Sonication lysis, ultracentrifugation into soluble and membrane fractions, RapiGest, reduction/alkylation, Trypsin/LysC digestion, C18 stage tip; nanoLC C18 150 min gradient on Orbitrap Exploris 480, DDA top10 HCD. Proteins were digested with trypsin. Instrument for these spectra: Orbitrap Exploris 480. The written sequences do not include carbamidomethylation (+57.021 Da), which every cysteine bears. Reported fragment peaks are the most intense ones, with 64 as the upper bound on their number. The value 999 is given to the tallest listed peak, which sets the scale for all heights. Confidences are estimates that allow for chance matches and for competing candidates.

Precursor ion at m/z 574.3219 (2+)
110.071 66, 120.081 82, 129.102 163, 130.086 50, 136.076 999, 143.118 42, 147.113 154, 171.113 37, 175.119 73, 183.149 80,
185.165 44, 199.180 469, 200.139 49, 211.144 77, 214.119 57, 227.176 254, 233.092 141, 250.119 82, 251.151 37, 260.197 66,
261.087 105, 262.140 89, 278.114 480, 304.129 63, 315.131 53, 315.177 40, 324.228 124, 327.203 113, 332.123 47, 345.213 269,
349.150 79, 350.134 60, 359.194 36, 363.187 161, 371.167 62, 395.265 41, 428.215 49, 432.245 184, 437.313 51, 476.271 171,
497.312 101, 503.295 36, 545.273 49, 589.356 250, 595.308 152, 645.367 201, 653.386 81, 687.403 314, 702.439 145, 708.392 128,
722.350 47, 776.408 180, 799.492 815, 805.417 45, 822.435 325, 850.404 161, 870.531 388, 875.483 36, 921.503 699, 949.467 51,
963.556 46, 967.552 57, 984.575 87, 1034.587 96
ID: YNAPILLTDK
Assignment confidence: confident, 99%
Modifications: none | Formula: C53H86N12O16 | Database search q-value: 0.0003 | Order not shown by the fragments: none
Fragment annotation: 129.102 (y1-H2O), 130.086 (y1-NH3), 136.076 (imm(Y)), 147.113 (y1), 183.149 (int. PI-CO), 211.144 (int. PI), 250.119 (a2), 261.087 (b2-NH3), 262.140 (y2), 278.114 (b2), 324.228 (int. PIL), 332.123 (b3-NH3), 349.150 (b3), 363.187 (y3), 395.265 (int. APIL), 437.313 (int. PILL), 476.271 (y4), 589.356 (y5), 653.386 (int. PILLTD), 702.439 (y6), 799.492 (y7), 870.531 (y8), 967.552 (y9-NH3), 984.575 (y9)
Likely also present: IIVNLYSPTK/2 at m/z 574.34, with 227.176 (b2), 345.213 (y3), 432.245 (y4), 595.308 (y5), 708.392 (y6), 822.435 (y7), 921.503 (y8), 1034.587 (y9)